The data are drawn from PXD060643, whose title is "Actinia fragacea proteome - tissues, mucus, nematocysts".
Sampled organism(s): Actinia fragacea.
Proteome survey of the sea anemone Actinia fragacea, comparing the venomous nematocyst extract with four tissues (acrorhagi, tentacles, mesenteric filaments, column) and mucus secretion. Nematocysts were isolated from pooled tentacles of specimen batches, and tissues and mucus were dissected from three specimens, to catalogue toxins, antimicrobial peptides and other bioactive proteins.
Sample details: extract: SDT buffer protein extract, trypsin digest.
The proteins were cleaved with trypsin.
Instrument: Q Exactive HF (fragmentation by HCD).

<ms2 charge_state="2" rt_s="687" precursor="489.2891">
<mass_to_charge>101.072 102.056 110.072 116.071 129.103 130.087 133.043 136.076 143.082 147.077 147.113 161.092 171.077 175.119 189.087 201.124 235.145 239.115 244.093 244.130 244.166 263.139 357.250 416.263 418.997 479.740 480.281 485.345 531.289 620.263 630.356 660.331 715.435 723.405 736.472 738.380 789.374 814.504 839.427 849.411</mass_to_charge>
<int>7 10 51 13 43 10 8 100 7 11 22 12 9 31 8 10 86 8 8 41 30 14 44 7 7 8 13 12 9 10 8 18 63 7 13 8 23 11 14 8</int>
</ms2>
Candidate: YVTEKPLK (confidence 99%)
Modifications: none
Chemical formula: C46H76N10O13
Explained intensity: 53%
Bond coverage: 5 of 7
Precursor neutral mass: 976.564 Da
Ions assigned:
147.113	y1
357.250	y3
485.345	y4
715.435	y6
814.504	y7
263.139	b2
129.103	y1-H2O
130.087	y1-NH3
235.145	a2
480.281	precursor-H2O++
201.124	internal VT
102.056	imm(E)
136.076	imm(Y)